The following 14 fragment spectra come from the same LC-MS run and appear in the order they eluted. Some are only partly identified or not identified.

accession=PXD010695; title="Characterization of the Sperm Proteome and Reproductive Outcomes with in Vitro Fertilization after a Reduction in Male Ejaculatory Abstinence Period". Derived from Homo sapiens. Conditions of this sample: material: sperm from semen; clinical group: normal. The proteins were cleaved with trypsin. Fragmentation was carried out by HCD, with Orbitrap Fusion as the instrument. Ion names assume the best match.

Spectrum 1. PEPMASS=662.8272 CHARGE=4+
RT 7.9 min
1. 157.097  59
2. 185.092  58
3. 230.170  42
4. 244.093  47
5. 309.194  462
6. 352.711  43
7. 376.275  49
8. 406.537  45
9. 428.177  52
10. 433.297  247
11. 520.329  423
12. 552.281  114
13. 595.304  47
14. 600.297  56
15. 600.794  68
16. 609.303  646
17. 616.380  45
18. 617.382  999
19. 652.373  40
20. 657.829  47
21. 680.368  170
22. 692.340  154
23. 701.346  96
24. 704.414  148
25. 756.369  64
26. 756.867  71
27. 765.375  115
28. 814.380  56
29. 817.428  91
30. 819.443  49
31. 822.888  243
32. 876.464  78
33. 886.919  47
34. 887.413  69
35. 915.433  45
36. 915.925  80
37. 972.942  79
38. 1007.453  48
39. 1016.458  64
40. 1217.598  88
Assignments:
617.382 → y4
609.303 → b10(2+)
309.194 → y4(2+)
520.329 → y3
433.297 → y2
822.888 → b14(2+)
680.368 → b5
692.340 → b12-H2O(2+)
704.414 → y5
765.375 → b13(2+)
552.281 → b9(2+)
701.346 → b12(2+)
817.428 → b6
1217.598 → b10
972.942 → b17(2+)
876.464 → y7
756.867 → b13-NH3(2+)
887.413 → b15(2+)+i
600.794 → b10-NH3(2+)
1016.458 → b18(2+)
756.369 → b13-H2O(2+)
157.097 → internal PS-CO
185.092 → internal PS
600.297 → b10-H2O(2+)
814.380 → b14-NH3(2+)
428.177 → internal PSQD
376.275 → y1
819.443 → y6
1007.453 → b18-H2O(2+)
886.919 → b15(2+)
657.829 → b11(2+)
244.093 → internal QD
915.433 → b16(2+)
406.537 → b10(3+)
352.711 → y5(2+)
230.170 → tag ion
652.373 → a5
Possible sequences:
  [TMT6plex]-GGQAHHGTQNPSQDQGN[Deamidated]SPSGK[TMT6plex] (0.99)
Elemental formula: C102[13C]8H172N34[15N]2O40; Monoisotopic mass: 2647.2741 Da; Matched intensity: 97%; Cleavages seen: 15 of 21; Organism: Homo sapiens; Residues the ladder does not order: G1-H5, G7-Q9

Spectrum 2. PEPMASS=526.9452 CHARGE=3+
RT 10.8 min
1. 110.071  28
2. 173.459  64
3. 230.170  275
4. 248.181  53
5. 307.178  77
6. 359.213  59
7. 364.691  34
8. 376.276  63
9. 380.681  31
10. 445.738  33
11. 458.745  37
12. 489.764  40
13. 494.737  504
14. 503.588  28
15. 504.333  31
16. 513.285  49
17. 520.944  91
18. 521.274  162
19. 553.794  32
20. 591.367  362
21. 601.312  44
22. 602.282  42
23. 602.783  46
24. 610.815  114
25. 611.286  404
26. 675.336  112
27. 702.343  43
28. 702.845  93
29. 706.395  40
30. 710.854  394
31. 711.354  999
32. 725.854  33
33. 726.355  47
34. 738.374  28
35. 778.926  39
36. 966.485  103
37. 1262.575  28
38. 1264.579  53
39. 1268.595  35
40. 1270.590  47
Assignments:
711.354 → y4-NH3
494.737 → b6(2+)
591.367 → y3
230.170 → tag ion
521.274 → p-NH3(3+)
610.815 → y8(2+)
520.944 → p-H2O(3+)
376.276 → y1
359.213 → b1
602.783 → b8(2+)+i
601.312 → b3
602.282 → b8(2+)
489.764 → y6(2+)
364.691 → y4(2+)
553.794 → y7(2+)
504.333 → y2
110.071 → imm H
738.374 → b4
Possible sequences:
  [TMT6plex]-ENQHLDSQK[TMT6plex] plus a sodium ion in place of a proton (+21.982 Da), site not determined (0.90)
Organism: Homo sapiens

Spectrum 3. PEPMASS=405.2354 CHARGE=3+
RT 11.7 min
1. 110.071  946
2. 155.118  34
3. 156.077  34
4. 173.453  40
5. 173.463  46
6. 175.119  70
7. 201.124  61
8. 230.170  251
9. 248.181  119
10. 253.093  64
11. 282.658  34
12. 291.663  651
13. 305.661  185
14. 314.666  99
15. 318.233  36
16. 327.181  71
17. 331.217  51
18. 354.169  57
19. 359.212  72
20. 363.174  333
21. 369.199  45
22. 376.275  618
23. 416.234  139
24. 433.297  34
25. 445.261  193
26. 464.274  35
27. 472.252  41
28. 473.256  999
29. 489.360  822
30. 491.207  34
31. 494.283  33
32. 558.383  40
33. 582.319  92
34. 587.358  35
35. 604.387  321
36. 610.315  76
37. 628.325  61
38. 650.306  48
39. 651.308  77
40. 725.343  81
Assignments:
473.256 → b3
110.071 → imm H
489.360 → y2
376.275 → y1
363.174 → b5(2+)
604.387 → y3
230.170 → tag ion
445.261 → a3
305.661 → b4(2+)
416.234 → b2
582.319 → a4
725.343 → b5
610.315 → b4
359.212 → b1
253.093 → internal HN[Deamidated]
354.169 → b5-H2O(2+)
331.217 → a1
587.358 → y3-NH3
Possible sequences:
  [TMT6plex]-EGGHN[Deamidated]IK[TMT6plex] (0.99)
Elemental formula: C47[13C]8H90N12[15N]2O16; Monoisotopic mass: 1212.6868 Da; Matched intensity: 75%; Cleavages seen: 6 of 6; Organism: Homo sapiens; Residues the ladder does not order: none

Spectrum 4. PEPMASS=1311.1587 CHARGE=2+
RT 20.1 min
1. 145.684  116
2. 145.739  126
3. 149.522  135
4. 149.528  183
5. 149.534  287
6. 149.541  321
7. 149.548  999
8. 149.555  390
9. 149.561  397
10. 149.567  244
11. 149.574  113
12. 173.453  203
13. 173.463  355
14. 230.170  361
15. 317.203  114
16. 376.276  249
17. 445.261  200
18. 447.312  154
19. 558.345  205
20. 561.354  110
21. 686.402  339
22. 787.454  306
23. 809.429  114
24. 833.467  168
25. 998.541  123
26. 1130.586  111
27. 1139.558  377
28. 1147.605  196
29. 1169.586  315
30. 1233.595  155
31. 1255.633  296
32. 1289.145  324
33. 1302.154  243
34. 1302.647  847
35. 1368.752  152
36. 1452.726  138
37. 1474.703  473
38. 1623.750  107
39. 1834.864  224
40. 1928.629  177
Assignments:
1302.647 → p-NH3(2+)
1474.703 → b11
230.170 → tag ion
686.402 → b4
787.454 → b5
376.276 → y1
1302.154 → p-H2O(2+)
1834.864 → y14
558.345 → b3
445.261 → b2
1147.605 → y8
833.467 → y6
447.312 → y2
998.541 → b7
317.203 → b1
1130.586 → y8-NH3
561.354 → y3
Possible sequences:
  [TMT6plex]-SQIQTPNPNQDQWSGQNAK[TMT6plex] with a sodium ion in place of a proton (+21.982 Da); the site is not settled (0.90)
Organism: Homo sapiens

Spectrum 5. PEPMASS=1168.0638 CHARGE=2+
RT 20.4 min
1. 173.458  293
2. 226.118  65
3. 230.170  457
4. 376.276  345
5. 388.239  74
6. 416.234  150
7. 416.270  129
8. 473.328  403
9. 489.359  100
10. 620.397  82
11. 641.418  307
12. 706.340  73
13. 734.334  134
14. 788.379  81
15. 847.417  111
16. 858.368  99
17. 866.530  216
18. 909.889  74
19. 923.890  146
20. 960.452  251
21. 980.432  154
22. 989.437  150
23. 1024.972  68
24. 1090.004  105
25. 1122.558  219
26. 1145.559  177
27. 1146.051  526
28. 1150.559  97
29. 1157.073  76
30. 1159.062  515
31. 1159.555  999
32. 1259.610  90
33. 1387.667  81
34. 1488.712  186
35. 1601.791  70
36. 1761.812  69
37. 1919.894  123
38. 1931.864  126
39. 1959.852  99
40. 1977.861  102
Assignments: none
Possible sequences: unassigned

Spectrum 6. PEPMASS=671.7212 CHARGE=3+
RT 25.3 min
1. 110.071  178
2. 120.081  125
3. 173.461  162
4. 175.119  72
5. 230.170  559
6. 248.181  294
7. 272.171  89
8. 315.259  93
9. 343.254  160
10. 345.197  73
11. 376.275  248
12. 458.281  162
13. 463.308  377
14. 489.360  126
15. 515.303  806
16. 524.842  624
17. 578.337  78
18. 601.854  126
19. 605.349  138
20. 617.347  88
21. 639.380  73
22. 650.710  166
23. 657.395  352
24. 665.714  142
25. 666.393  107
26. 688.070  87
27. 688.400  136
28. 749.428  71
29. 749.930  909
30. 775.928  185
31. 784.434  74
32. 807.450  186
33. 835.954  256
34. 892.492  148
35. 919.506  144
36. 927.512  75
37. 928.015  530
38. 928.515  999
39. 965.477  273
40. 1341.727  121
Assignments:
749.930 → y9(2+)
515.303 → b3
524.842 → y5(2+)
230.170 → tag ion
463.308 → y2
965.477 → b7
835.954 → y11(2+)
376.275 → y1
807.450 → y10(2+)
775.928 → b10(2+)
343.254 → b1
665.714 → p-H2O(3+)
120.081 → imm F
315.259 → a1
578.337 → y3
Possible sequences:
  [TMT6plex]-IGN[Deamidated]FSTDIK[TMT6plex]DSK[TMT6plex] (0.99)
Elemental formula: C81[13C]12H152N17[15N]3O28; Monoisotopic mass: 2012.1399 Da; Matched intensity: 52%; Cleavages seen: 7 of 11; Organism: Homo sapiens; Residues the ladder does not order: F4-D7, I8-K9

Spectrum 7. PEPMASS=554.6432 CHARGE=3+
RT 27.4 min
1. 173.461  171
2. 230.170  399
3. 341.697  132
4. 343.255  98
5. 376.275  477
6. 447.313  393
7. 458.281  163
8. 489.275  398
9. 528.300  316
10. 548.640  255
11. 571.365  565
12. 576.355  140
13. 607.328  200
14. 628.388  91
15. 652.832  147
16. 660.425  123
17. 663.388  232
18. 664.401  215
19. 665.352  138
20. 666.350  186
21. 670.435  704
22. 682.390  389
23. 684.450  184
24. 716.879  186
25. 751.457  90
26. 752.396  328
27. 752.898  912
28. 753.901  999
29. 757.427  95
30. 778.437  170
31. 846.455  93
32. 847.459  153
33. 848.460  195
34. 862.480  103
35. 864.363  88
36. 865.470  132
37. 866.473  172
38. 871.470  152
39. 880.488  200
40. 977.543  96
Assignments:
376.275 → y1
230.170 → tag ion
447.313 → y2
528.300 → y8(2+)
548.640 → p-H2O(3+)
607.328 → b3
666.350 → y10(2+)
977.543 → b7
846.455 → b6-H2O
Possible sequences:
  [TMT6plex]-TFEGLSLSEAK[TMT6plex] plus a sodium ion in place of a proton (+21.982 Da), site not determined (0.90)
Organism: Homo sapiens

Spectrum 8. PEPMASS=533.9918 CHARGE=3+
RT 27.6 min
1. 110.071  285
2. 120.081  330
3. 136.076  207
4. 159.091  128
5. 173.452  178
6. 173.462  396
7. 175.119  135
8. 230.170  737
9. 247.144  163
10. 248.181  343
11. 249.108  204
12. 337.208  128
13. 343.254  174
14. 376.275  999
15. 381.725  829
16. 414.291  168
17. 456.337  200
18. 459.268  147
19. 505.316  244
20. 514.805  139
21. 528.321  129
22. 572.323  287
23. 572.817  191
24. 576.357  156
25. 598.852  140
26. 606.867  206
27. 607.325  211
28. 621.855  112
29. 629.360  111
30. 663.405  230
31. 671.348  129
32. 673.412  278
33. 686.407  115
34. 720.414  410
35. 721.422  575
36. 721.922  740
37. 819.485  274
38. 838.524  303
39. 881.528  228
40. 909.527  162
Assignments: none
Possible sequences: unknown

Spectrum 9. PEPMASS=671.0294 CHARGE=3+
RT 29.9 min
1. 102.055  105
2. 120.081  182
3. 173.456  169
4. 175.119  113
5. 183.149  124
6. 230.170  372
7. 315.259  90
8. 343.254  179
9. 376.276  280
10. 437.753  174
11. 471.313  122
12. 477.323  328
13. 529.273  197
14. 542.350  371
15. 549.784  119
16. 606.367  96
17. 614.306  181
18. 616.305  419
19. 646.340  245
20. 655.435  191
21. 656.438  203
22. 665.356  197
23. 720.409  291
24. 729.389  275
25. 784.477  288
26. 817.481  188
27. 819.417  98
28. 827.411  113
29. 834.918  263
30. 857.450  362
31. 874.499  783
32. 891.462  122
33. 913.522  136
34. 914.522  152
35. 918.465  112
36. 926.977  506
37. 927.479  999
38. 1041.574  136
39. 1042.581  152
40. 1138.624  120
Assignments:
230.170 → tag ion
542.350 → b3
477.323 → y2
720.409 → y4
784.477 → b5
376.276 → y1
834.918 → y12(2+)
665.356 → p-NH3(3+)
655.435 → b4
614.306 → y8(2+)
343.254 → b1
1042.581 → b7+i
914.522 → b6+i
1041.574 → b7
913.522 → b6
549.784 → y7(2+)
102.055 → imm E
606.367 → y3
315.259 → a1
Possible sequences:
  [TMT6plex]-IAQLEEQLDNETK[TMT6plex] + a sodium ion in place of a proton (+21.982 Da) (site open) (0.90)
Organism: Homo sapiens

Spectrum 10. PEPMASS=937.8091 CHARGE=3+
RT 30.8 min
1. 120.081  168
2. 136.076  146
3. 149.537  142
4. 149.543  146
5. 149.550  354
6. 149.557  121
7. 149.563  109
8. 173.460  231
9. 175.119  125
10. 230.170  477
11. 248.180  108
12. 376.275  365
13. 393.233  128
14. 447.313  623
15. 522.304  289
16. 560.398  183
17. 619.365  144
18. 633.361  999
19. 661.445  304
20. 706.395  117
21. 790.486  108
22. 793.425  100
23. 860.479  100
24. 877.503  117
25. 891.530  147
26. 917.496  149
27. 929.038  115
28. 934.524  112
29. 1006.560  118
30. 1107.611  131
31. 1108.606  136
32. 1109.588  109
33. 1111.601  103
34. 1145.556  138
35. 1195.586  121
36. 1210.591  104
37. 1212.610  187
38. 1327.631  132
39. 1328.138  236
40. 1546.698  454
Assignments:
633.361 → b7(2+)
230.170 → tag ion
1546.698 → y13
522.304 → y4
120.081 → imm F
136.076 → imm Y
1145.556 → b16(2+)
393.233 → b1
175.119 → y1
793.425 → b5
Possible sequences:
  [TMT6plex]-YASIEK[TMT6plex]N[Deamidated]GEFFMSPNDFVTR (0.70)

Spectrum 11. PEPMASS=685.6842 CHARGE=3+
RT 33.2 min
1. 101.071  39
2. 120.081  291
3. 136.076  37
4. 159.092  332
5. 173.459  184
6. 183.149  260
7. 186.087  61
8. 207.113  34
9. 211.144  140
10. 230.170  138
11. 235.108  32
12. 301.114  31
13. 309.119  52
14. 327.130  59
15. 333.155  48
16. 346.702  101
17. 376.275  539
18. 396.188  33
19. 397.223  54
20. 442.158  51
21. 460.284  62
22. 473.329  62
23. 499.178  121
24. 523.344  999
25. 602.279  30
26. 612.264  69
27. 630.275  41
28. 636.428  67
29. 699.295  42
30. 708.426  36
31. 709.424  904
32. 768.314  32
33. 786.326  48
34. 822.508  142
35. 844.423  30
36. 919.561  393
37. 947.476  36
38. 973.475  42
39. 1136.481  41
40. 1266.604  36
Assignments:
523.344 → y2
709.424 → y3
376.275 → y1
919.561 → y5
159.092 → imm W
120.081 → imm F
183.149 → internal PL-CO
822.508 → y4
211.144 → internal PL
230.170 → tag ion
499.178 → b5-H2O
346.702 → y3-NH3(2+)
612.264 → b6-H2O
460.284 → y5(2+)
186.087 → internal GQ
327.130 → b3-H2O
397.223 → internal PLW
442.158 → b4-H2O
786.326 → b8-H2O
333.155 → internal FGQ
699.295 → b7-H2O
1136.481 → b11
630.275 → b6
101.071 → imm Q
207.113 → internal SF-CO
235.108 → internal SF
301.114 → internal QDG
602.279 → a6
Possible sequences:
  ESQDGLSSFGQPLWFK[TMT6plex] (0.90)
Elemental formula: C92[13C]4H140N21[15N]O28; Monoisotopic mass: 2054.0312 Da; Matched intensity: 89%; Cleavages seen: 6 of 15; Residues the ladder does not order: E1-L6, S7-Q11

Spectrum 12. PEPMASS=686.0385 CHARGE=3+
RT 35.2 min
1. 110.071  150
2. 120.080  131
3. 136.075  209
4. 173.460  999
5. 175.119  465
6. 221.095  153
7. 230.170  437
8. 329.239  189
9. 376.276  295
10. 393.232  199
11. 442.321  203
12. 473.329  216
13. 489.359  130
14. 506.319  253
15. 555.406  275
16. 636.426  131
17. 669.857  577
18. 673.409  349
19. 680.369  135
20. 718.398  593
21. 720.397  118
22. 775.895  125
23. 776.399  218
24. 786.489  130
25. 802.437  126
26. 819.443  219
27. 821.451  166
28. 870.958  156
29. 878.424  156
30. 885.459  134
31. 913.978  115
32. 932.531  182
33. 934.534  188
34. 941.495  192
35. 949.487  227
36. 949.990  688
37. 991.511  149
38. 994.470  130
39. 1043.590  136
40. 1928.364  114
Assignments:
718.398 → b4
669.857 → y11(2+)
175.119 → y1
230.170 → tag ion
506.319 → b2
819.443 → b5
776.399 → y13(2+)+i
136.075 → imm Y
393.232 → b1
932.531 → b6
680.369 → p-NH3(3+)
994.470 → y8-NH3
775.895 → y13(2+)
Possible sequences:
  [TMT6plex]-YLPDTLLLEEC[Carbamidomethyl]GLLR with a sodium ion in place of a proton (+21.982 Da) (unlocalised) (0.40)

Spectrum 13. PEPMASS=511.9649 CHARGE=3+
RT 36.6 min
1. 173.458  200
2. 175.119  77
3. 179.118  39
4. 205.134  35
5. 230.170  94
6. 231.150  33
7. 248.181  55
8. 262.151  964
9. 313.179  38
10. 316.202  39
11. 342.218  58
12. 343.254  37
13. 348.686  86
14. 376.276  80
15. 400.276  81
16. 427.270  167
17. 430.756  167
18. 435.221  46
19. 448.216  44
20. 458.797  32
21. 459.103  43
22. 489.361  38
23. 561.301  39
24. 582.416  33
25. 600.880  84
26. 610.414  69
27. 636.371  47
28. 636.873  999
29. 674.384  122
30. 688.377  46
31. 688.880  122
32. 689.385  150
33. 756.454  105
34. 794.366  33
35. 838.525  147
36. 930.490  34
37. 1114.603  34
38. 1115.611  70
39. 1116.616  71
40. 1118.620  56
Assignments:
262.151 → y2
674.384 → y6
230.170 → tag ion
400.276 → b2
175.119 → y1
610.414 → b4
435.221 → internal D[Cation:Na]ILA
448.216 → y4
561.301 → y5
343.254 → b1
582.416 → a4
794.366 → y7-NH3
Possible sequences:
  [TMT6plex]-LGPLLDILADSR with a sodium ion in place of a proton (+21.982 Da) (unlocalised) (0.90)
Organism: Homo sapiens

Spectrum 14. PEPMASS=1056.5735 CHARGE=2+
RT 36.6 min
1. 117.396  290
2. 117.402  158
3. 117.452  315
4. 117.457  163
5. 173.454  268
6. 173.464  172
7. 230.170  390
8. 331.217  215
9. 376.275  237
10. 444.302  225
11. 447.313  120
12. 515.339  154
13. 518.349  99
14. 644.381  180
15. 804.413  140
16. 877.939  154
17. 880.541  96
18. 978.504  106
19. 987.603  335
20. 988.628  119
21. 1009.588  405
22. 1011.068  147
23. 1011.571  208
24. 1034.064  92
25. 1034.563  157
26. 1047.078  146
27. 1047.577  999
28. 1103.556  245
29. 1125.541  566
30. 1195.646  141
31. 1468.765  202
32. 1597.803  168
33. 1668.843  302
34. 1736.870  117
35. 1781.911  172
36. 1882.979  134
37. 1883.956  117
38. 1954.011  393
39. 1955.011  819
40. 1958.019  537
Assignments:
1047.577 → p-H2O(2+)
1125.541 → b8
230.170 → tag ion
987.603 → y7
1668.843 → y13
376.275 → y1
444.302 → b2
331.217 → b1
1468.765 → y11
644.381 → b4
1781.911 → y14
1597.803 → y12
515.339 → b3
1195.646 → y9
804.413 → b5
447.313 → y2
1736.870 → b14
518.349 → y3
Possible sequences:
  [TMT6plex]-TIAEC[Carbamidomethyl]LADELINAAK[TMT6plex] and a sodium ion in place of a proton (+21.982 Da), position not fixed by the fragments (0.90)
Organism: Homo sapiens